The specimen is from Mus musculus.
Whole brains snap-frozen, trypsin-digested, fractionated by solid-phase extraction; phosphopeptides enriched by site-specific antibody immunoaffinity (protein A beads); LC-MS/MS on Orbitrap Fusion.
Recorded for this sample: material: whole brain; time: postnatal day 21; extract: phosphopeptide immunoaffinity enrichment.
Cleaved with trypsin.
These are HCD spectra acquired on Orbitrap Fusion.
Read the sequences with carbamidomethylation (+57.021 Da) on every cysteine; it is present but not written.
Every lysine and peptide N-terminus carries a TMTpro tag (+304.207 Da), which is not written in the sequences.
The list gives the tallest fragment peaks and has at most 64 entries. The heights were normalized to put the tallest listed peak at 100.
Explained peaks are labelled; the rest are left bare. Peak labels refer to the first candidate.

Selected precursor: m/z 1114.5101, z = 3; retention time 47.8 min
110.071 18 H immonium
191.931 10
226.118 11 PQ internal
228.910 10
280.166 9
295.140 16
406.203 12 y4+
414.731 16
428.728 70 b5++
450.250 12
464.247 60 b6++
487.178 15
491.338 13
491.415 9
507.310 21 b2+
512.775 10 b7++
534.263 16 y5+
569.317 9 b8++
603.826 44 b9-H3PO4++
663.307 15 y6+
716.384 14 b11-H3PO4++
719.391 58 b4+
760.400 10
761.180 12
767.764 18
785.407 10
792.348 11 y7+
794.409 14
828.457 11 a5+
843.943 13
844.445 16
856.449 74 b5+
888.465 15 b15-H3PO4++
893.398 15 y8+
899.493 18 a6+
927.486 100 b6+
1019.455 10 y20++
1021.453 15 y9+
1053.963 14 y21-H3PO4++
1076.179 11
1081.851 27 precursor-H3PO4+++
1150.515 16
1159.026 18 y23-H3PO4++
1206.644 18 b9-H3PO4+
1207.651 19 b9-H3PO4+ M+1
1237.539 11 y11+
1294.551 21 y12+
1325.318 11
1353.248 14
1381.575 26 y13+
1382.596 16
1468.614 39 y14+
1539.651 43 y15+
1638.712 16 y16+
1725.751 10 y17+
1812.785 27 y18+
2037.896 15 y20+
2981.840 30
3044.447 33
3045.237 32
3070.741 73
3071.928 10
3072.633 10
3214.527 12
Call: TTPDHAPLS(ph)PQSSVASSGSEQTEEQGSSR - 99%
Calculated monoisotopic mass: 3340.5017 Da | Error: +2.0 ppm | Intensity explained: 66% | Bonds covered: 21 of 28 | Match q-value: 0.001 | Organism: Mus musculus | Neutral mass: 3340.508 Da